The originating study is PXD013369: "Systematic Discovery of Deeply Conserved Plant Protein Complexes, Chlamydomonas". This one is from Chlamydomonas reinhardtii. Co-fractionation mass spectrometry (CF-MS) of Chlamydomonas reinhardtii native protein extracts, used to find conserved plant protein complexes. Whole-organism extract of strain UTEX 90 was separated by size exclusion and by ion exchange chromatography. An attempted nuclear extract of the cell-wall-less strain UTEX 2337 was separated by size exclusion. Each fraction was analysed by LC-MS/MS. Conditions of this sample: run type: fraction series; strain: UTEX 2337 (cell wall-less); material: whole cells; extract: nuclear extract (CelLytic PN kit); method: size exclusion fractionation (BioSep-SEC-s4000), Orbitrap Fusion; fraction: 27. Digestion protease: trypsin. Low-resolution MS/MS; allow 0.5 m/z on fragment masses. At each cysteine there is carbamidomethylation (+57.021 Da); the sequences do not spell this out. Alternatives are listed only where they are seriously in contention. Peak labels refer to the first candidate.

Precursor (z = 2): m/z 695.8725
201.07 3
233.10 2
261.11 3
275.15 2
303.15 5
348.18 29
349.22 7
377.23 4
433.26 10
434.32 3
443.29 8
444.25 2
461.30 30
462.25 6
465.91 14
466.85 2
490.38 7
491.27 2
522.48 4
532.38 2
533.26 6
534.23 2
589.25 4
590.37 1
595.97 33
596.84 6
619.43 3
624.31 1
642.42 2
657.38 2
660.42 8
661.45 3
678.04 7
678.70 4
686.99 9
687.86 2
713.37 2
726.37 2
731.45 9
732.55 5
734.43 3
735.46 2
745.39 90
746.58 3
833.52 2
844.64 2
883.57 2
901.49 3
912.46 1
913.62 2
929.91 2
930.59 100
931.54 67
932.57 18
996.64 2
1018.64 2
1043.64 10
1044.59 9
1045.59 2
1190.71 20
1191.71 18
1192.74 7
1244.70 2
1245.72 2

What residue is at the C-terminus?
K, that is, lysine.

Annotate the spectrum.
m/z 275.15: y2 +QK
m/z 532.38: y4 +AW
m/z 619.43: y5 +S
m/z 734.43: y6 +D
m/z 930.59: y8 +PV
m/z 465.91: y8^2
m/z 1043.64: y9 +L
m/z 522.48: y9^2
m/z 1190.71: y10 +F
m/z 595.97: y10^2
m/z 201.07: b2 +TV
m/z 348.18: b3 +F
m/z 657.38: b6 +LPV
m/z 1244.70: b11
m/z 433.26: a4
m/z 461.30: y3 or b4
m/z 686.99: precursor-18^2
m/z 931.54: y8 isotope
m/z 1191.71: y10 isotope
m/z 1245.72: b11 isotope

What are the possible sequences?
TVFLPVDSAWQK [0.99]

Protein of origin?
FAS1 domain-containing protein (CHLRE_16g693950v5, A0A2K3CSC7), residues 124 to 135.

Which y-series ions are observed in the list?
y2, y4, y5, y6, y8, y9 and y10.

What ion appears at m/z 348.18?
What appears at m/z 348.18 is b3, namely the first 3 residues (TVF), charge 1+.